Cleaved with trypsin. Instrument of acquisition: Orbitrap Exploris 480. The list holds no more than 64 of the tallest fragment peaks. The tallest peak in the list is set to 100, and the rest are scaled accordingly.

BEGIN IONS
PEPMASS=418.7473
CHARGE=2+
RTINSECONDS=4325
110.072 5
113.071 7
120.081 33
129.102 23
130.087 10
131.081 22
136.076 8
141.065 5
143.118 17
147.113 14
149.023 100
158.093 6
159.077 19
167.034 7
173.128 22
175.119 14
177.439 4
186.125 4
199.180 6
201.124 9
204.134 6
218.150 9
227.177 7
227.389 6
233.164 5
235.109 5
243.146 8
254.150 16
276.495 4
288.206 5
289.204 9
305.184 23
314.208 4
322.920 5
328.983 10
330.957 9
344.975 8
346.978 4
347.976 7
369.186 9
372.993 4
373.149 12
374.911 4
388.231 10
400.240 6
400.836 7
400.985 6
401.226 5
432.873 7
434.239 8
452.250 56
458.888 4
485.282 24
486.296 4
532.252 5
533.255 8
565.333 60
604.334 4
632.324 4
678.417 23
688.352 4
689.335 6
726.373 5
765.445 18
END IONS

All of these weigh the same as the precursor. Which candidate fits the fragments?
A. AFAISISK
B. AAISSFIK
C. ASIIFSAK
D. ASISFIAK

It is C, ASIIFSAK.

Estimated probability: 99%
Assigned peaks: y1 = 147.113 | y2 = 218.150 | y3 = 305.184 | y4 = 452.250 | y5 = 565.333 | y6 = 678.417 | y7 = 765.445 | b2 = 159.077 | y1-H2O = 129.102 | y1-NH3 = 130.087 | y2-NH3 = 201.124 | y4-H2O = 434.239 | b2-H2O = 141.065 | b3-H2O = 254.150 | a2 = 131.081 | II-CO internal = 199.180 | II internal = 227.177 | FS internal = 235.109 | SII internal = 314.208 | immonium F = 120.081